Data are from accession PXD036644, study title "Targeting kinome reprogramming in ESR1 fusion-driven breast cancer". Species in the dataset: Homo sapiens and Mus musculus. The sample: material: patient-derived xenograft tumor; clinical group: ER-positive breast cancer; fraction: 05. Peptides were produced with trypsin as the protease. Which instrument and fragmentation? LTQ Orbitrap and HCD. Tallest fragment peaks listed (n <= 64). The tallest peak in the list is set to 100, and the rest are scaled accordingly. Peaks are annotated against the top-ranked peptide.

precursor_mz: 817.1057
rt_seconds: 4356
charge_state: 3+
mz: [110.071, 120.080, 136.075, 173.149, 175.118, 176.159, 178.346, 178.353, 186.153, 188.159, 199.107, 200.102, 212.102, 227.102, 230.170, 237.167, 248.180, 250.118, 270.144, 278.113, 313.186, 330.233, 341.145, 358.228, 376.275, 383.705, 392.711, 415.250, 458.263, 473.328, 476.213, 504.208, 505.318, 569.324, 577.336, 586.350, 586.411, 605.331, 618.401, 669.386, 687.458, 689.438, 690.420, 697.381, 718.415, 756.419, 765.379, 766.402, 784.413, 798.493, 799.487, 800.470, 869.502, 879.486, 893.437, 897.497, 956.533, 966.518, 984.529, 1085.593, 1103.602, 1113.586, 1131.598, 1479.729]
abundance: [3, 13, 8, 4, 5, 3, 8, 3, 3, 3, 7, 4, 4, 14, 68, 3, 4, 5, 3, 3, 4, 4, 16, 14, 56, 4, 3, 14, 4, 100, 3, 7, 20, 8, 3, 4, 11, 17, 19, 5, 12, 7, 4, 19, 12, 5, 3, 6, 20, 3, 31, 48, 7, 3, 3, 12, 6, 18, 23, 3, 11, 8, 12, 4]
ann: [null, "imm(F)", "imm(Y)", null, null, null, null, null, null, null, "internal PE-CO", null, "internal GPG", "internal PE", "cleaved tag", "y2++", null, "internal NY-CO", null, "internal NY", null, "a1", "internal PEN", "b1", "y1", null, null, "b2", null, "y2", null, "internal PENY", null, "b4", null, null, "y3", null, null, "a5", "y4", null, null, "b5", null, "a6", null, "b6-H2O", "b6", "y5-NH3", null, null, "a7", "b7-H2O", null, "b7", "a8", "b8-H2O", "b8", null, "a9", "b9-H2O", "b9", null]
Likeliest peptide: [TMT6plex]-QGPGQSLSFPENYQTLPK[TMT6plex] - 99%
Calculated monoisotopic mass: 2448.3055 Da | Precursor error: -4.2 ppm | Backbone bonds with an ion: 12 of 17 | Protein's organism: Homo sapiens | Observed mass: 2448.295 Da | Order taken from the database: P3-G4, P10-Q14